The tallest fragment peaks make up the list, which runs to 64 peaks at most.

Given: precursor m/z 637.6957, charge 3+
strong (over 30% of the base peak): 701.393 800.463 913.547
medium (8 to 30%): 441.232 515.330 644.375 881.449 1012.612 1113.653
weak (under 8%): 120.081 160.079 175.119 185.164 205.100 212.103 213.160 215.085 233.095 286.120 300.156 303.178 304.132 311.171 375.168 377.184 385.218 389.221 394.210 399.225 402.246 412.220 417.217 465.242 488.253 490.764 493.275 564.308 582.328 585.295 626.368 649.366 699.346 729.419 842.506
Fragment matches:
y1: 175.119
y3: 303.178
y4: 402.246
y5: 515.330
y6: 644.375
y7: 701.393
y8: 800.463
y9: 913.547
y10: 1012.612
y11: 1113.653
b2: 233.095
b3: 304.132
b4: 417.217
b5: 488.253
b7: 699.346
y4-NH3: 385.218
y6-H2O: 626.368
b2-H2O: 215.085
b3-H2O: 286.120
b9-H2O: 881.449
a2: 205.100
a4: 389.221
int VL-CO: 185.164
int PN: 212.103
int VL: 213.160
int GEL: 300.156
int PNV: 311.171
int LVGE: 399.225
int PNVT: 412.220
Leading candidate: MTAIAPNVTVLVGELVGAR (high)
Modified residues: none; Elemental formula: C84H147N23O25S; Monoisotopic mass: 1910.0659 Da; Mass error: -0.3 ppm; Precursor neutral mass: 1910.065 Da

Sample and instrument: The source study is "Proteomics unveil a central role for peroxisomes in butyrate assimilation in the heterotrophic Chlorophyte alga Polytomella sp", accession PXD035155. The biological source of the sample is Polytomella sp. SAG 198.80. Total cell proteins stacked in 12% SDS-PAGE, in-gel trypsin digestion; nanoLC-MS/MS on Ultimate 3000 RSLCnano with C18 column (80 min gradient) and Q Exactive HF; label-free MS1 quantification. The digestion used trypsin. The mass spectrometer used for acquisition was Q Exactive HF.